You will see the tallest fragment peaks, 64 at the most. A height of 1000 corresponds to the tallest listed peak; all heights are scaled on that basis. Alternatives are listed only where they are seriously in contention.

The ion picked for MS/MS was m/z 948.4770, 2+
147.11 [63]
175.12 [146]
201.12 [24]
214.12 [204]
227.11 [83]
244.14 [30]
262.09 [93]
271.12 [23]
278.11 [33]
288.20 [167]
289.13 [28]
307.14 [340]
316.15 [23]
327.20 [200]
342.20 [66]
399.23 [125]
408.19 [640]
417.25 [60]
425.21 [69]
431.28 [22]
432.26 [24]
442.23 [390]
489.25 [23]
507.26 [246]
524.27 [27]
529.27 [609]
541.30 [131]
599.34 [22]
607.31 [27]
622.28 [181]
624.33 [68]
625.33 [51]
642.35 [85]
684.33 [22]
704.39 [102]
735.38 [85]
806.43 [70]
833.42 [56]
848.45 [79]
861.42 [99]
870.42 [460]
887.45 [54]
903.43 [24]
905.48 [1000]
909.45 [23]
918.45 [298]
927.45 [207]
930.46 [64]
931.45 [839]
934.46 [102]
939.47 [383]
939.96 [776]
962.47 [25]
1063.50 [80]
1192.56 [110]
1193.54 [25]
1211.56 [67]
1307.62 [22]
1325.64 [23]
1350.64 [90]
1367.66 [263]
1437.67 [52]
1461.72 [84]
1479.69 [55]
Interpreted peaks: 175.12 y1 +R, 288.20 y2 +L, 417.25 y3 +E, 704.39 y5 +MR, 833.42 y6 +E, 962.47 y7 +E, 1367.66 y10 +LYE, 684.33 y10²⁺, 244.14 b2 +SR, 529.27 b5 +LGD, 642.35 b6 +L, 934.46 b8 +YE, 1063.50 b9 +E, 1192.56 b10 +E, 1479.69 b12 +MR, 861.42 b14²⁺ +EL, 1350.64 y10-NH3, 227.11 b2-NH3, 625.33 b6-NH3, 939.47 p-H2O²⁺, 939.96 p-NH3²⁺
Likeliest peptide: SRLGDLYEEEMRELR
Reliability: 90%
Elemental formula: C79H130N24O28S
Theoretical neutral mass: 1894.9207 Da
Precursor mass error: +9.9 ppm
Intensity explained: 34%
Bonds covered: 9 of 14
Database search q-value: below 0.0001
Order taken from the database: S1-R2, L3-D5, Y7-E8, M11-R12

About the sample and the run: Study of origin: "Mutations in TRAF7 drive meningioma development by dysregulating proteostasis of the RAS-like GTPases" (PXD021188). Derived from Homo sapiens. Tryptic digests of meningeal cells; about 3 µg peptides on an Ultimate 3000 RSLCnano with in-house C18 column and 140 min gradient, coupled to a Q Exactive HF; data-dependent top-16 acquisition, positive mode, HCD. Sample conditions: material: primary meningeal cells; extract: tryptic digest, total proteome. The digestion used trypsin. Mass spectrometer used: Q Exactive HF.